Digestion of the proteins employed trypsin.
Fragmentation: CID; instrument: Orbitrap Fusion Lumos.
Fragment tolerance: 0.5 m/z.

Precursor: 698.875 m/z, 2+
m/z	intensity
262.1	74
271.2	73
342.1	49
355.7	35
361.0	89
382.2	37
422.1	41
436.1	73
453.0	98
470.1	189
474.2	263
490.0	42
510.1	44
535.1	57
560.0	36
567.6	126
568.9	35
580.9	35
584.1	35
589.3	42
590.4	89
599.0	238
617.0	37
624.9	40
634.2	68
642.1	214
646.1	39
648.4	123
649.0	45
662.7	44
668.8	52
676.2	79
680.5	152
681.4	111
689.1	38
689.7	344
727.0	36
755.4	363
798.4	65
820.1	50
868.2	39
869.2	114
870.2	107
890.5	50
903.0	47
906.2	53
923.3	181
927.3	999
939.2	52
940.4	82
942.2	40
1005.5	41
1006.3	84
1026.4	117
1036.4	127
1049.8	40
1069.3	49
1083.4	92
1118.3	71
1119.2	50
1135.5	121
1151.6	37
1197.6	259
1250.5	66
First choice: AQNGVGDPAILVDK
Confidence in the match: near certain
Intensity explained: 59%
Backbone bonds with an ion: 9 of 13
Neutral mass: 1395.735 Da
Order taken from the database: A1-Q2, G6-D7, P8-I10
Fragment assignments:
y9 927.3
y7 755.4
prec-18(2+) 689.7
y4 474.2
y12 1197.6
y12(2+) 599.0
b7 642.1
b5 470.1
b10 923.3
b11 1036.4
b12 1135.5
y10 1026.4
b5-17 453.0
y11 1083.4
y3 361.0
y2 262.1
b13 1250.5
b10-17 906.2
b6-17 510.1